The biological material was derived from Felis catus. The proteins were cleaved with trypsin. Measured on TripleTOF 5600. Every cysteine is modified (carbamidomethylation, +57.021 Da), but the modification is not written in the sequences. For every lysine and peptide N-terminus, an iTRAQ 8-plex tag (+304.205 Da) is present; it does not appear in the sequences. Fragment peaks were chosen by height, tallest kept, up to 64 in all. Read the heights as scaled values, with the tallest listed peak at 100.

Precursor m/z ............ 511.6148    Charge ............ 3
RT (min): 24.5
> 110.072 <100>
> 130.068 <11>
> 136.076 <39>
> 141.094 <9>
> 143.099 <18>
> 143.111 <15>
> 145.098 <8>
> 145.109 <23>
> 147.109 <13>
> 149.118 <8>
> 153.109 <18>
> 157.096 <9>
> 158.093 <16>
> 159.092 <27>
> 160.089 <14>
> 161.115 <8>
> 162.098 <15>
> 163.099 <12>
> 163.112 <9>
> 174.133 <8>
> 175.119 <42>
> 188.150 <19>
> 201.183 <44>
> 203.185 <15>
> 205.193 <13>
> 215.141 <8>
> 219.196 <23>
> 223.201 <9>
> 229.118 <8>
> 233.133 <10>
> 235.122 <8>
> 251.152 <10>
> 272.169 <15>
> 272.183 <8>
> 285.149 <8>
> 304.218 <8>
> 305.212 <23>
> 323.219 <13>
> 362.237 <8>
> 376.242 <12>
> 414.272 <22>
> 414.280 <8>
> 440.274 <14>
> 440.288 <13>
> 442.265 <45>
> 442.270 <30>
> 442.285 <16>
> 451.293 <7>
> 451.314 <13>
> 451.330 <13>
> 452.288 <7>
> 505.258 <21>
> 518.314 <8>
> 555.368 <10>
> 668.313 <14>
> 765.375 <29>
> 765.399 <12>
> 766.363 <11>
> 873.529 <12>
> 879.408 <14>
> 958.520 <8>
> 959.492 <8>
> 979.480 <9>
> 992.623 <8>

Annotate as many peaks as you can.
175.119 (y1); 505.258 (y4); 668.313 (y5); 765.375 (y6); 879.408 (y7); 442.270 (b1); 158.093 (y1-NH3); 414.280 (a1); 110.072 (H immonium); 136.076 (Y immonium); 159.092 (W immonium); 305.212 (tag ion)

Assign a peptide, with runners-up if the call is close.
HLVNPYGSWR (0.99)

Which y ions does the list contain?
y1, y4, y5, y6 and y7.

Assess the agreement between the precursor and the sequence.
Using the theoretical m/z of 511.6140, one obtains an error of +1.5 ppm.

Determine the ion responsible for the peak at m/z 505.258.
That's y4 at m/z 505.258, in other words the last 4 residues (GSWR), charge 1+.